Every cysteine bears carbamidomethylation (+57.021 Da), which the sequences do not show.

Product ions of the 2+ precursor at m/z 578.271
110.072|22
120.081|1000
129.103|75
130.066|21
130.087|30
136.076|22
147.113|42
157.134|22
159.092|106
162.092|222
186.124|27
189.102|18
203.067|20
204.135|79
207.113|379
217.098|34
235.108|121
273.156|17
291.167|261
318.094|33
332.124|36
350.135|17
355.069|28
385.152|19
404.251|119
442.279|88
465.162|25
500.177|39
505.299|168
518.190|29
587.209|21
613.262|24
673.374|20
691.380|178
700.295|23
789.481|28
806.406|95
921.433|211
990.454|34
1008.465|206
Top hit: FSDDWTLSGK, probability 99%
Mods: none
Matched intensity: 85%
From protein: Alsin (ALS2, Q96Q42)
Protein positions: 1225-1234
Organism: Homo sapiens
Precursor neutral mass: 1154.527 Da
Stretches of unproven order: none
Assigned peaks:
120.081  F immonium
129.103  y1-H2O
130.087  y1-NH3
147.113  y1
159.092  W immonium
186.124  y2-H2O
203.067  int SD
204.135  y2
207.113  a2
217.098  b2-H2O
235.108  b2
273.156  y3-H2O
291.167  y3
318.094  int SDD
332.124  b3-H2O
350.135  b3
404.251  y4
465.162  b4
505.299  y5
518.190  int DDWT
673.374  y6-H2O
691.380  y6
806.406  y7
921.433  y8
990.454  y9-H2O
1008.465  y9

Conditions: Species sampled: Homo sapiens. Ion dissociation was performed by HCD.